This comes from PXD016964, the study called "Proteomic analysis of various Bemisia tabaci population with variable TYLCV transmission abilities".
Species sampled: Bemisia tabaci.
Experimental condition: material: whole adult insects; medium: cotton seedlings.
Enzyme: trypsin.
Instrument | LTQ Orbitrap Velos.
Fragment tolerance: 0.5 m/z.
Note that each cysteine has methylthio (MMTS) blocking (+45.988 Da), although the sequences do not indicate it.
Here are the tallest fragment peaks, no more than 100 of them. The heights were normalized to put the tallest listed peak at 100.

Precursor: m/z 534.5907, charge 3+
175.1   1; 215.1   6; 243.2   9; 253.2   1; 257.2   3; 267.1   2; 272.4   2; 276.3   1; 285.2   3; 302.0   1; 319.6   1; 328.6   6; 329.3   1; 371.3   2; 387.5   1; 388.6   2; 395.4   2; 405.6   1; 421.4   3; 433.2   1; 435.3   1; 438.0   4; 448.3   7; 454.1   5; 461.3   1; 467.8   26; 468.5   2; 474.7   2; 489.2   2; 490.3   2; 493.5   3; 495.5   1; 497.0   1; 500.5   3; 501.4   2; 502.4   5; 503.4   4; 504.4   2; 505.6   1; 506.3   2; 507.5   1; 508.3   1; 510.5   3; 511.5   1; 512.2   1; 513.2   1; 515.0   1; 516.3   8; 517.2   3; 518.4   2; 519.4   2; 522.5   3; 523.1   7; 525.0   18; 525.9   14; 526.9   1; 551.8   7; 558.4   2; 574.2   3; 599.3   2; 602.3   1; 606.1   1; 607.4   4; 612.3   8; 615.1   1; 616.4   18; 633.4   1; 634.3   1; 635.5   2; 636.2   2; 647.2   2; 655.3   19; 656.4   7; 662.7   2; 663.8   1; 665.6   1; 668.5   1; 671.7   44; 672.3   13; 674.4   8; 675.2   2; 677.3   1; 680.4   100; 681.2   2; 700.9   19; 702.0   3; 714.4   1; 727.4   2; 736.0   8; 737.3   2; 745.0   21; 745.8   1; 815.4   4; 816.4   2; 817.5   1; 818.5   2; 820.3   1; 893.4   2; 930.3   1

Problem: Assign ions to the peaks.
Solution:
y5+: 574.2
y6+ +Y: 737.3
y8++ +EH: 502.4
y9++ +V: 551.8
y10++ +E: 616.4
y11++ +Q: 680.4
y12++ +E: 745.0
b2+ +LE: 243.2
y2-NH3+: 257.2
y12-H2O++: 736.0
a2+: 215.1
y11-H2O++ or y11-NH3++: 671.7

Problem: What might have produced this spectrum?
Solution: LEQEVEHYADNVR
ID confidence: 99%

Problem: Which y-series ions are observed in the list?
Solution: y5, y6, y8, y9, y10, y11 and y12.

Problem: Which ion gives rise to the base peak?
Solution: The peak at m/z 680.4 is y11++: the last 11 residues (QEVEHYADNVR), charge 2+.